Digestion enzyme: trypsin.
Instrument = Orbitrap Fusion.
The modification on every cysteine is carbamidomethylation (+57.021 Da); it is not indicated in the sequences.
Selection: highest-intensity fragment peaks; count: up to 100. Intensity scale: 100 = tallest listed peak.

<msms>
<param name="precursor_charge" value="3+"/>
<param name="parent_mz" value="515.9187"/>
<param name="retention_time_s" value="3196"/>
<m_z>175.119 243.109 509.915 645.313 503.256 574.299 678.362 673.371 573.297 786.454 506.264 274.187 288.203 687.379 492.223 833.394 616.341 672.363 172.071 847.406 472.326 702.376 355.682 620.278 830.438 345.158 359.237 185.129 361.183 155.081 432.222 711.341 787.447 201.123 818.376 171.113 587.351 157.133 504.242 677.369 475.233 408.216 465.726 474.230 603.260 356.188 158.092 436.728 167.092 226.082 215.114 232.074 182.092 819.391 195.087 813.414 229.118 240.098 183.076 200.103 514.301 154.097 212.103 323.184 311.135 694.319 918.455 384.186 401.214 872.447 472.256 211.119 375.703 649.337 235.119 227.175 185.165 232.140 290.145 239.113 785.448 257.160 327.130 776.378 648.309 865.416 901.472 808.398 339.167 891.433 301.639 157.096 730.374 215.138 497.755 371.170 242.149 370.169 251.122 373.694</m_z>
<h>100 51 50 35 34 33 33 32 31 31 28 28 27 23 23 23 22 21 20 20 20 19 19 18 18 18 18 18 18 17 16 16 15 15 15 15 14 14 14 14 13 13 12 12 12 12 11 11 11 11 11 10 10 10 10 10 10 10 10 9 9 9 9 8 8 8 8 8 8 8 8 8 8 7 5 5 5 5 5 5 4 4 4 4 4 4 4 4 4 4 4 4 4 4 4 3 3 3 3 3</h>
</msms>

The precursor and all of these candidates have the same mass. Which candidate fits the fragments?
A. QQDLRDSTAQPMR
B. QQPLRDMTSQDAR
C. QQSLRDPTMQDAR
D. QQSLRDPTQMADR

Option D: QQSLRDPTQMADR.

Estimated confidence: very high
Peak labels:
175.119 → y(1)
509.915 → precursor-H2O^3+
645.313 → y(11)^2+
492.223 → y(4)
355.682 → b(6)-H2O^2+
620.278 → y(5)
361.183 → y(3)
711.341 → b(6)-NH3
818.376 → y(7)
603.260 → y(5)-NH3
158.092 → y(1)-NH3
240.098 → b(2)-NH3
290.145 → y(2)
239.113 → b(2)-H2O
327.130 → b(3)-NH3
808.398 → b(7)-NH3
301.639 → y(5)-H2O^2+